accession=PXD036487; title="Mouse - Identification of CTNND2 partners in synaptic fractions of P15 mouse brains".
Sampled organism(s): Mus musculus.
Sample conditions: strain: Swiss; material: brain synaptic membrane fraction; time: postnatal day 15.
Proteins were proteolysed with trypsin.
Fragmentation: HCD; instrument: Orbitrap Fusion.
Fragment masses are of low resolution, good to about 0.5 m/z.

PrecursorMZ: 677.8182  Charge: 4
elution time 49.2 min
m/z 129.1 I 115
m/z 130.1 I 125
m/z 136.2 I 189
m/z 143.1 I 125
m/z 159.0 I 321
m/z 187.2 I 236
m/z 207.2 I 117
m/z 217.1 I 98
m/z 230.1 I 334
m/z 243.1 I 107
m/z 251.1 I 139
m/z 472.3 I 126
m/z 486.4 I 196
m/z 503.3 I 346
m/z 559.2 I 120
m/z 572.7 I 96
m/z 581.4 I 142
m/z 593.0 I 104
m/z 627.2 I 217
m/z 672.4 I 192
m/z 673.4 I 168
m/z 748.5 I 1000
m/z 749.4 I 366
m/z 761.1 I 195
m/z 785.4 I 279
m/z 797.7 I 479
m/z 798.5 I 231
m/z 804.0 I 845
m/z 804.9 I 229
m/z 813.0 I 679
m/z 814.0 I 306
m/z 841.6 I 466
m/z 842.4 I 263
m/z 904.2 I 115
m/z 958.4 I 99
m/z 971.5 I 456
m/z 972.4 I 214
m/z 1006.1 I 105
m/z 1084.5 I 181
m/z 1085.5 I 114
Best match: DALQREEELEGNYQESWKPSGSR
Est. probability: 0.99
Mods: none
Backbone bonds with an ion: 8 of 22
Protein match: Elongin-A (Eloa, Q8CB77)
Protein's organism: Mus musculus
Observed mass: 2707.244 Da
Stretches of unproven order: D1-A2, L3-Q4, R5-E8, G11-Y13, Q14-K18, P19-S20, G21-R23
Peak labels: immonium Y (136.2), immonium W (159.0), b2 (187.2), b8²⁺ (486.4), y5 (503.3), y10²⁺ (581.4), y13²⁺ (748.5), y19³⁺ (761.1), b20³⁺ (797.7), y20³⁺ or y14-H2O²⁺ (804.0), y14²⁺ (813.0), y21³⁺ (841.6), b8 (971.5), b8+i (972.4), b9 (1084.5), b9+i (1085.5)